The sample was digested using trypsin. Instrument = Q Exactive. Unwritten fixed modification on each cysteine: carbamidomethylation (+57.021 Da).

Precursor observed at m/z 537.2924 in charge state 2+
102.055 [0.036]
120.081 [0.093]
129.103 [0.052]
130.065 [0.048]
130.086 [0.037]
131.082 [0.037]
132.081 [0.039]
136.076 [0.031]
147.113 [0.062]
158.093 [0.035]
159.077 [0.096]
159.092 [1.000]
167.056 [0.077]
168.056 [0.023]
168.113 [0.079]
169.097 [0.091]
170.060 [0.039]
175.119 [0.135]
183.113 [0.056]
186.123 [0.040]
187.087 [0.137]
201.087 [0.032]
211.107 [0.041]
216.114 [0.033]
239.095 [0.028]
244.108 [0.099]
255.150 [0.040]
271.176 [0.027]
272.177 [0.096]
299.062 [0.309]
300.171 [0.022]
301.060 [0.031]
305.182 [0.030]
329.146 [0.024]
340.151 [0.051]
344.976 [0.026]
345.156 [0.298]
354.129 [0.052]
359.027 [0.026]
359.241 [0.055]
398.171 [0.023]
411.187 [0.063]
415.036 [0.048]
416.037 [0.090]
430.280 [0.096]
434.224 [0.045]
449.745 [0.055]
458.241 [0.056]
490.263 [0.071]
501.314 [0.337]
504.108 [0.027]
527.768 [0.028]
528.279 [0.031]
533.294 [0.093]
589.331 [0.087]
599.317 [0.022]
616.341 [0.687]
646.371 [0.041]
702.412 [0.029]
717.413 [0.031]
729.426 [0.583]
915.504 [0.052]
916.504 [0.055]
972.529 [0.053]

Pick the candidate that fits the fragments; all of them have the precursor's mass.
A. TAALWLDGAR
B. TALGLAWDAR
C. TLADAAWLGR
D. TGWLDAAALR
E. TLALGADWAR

Select D (TGWLDAAALR). Totals of matched b and y ions: 2 for A, 2 for B, 2 for C, 11 for D and 2 for E.

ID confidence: almost certain
Interpreted peaks:
159.092,imm(W)
616.341,y6
729.426,y7
501.314,y5
345.156,b3
175.119,y1
244.108,int GW
272.177,int WL-CO
159.077,b2
430.280,y4
458.241,b4
359.241,y3
916.504,y8 13C
449.745,y8-NH3^2
972.529,y9
915.504,y8
131.082,a2
158.093,y1-NH3
216.114,int GW-CO
271.176,y2-NH3
329.146,int DAAA
599.317,y6-NH3
300.171,int WL